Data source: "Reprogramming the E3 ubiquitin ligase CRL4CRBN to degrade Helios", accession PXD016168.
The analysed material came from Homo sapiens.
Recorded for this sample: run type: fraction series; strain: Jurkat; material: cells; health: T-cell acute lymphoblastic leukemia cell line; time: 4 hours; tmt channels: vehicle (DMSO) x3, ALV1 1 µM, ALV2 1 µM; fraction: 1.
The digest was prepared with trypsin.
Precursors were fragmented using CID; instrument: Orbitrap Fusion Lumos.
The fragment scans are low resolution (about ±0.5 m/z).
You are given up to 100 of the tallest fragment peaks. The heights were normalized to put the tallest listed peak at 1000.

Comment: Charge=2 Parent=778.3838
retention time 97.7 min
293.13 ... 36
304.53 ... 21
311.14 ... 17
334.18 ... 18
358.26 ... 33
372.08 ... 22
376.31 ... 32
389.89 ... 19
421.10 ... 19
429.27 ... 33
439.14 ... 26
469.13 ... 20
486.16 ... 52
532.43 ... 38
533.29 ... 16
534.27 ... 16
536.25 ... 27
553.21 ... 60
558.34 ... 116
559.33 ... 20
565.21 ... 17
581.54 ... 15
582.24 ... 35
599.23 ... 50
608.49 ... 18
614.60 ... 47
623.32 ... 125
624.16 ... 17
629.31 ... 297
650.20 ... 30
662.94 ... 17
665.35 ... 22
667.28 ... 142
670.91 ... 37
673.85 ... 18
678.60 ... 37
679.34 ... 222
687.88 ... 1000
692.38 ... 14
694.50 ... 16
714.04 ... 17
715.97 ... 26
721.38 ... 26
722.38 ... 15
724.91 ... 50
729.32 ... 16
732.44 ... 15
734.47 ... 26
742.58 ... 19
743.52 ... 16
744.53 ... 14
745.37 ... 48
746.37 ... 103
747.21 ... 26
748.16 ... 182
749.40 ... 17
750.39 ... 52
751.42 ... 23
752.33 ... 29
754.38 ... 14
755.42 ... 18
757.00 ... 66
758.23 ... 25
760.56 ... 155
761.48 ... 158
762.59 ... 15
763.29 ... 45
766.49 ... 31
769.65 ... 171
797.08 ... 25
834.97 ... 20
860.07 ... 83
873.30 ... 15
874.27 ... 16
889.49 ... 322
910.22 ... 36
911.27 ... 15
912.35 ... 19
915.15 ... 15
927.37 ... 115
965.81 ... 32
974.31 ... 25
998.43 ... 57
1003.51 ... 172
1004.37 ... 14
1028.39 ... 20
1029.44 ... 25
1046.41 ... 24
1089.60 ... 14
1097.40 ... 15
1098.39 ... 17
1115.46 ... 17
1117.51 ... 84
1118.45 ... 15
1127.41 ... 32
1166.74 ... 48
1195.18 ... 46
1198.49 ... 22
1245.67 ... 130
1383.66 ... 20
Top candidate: (+229.16)-QAEAFLNNQEY (prob. 99%)
PTMs: a TMT 6/10/11-plex tag on the N-terminus | Chemical formula: C66[13C]4H103N16[15N]O23 | Theoretical neutral mass: 1554.7517 Da | Precursor error: +0.8 ppm | Bond coverage: 8 of 10 | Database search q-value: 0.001 | Protein match: Spectrin beta chain, non-erythrocytic 1 (SPTBN1, Q01082) | Location: 1180-1190 | Species: Homo sapiens
Interpreted peaks:
y3 439.14
y4 553.21
y5 667.28
y7 927.37
y8 998.43
y9 1127.41
y10 1198.49
b1 358.26
b2 429.27
b3 558.34
b4 629.31
b6 889.49
b7 1003.51
b8 1117.51
b9 1245.67
y2-H2O 293.13
y4-NH3 536.25
y5-NH3 650.20
y6-NH3 763.29
precursor-H2O++ 769.65
b3 isotope 559.33
b7 isotope 1004.37
b8 isotope 1118.45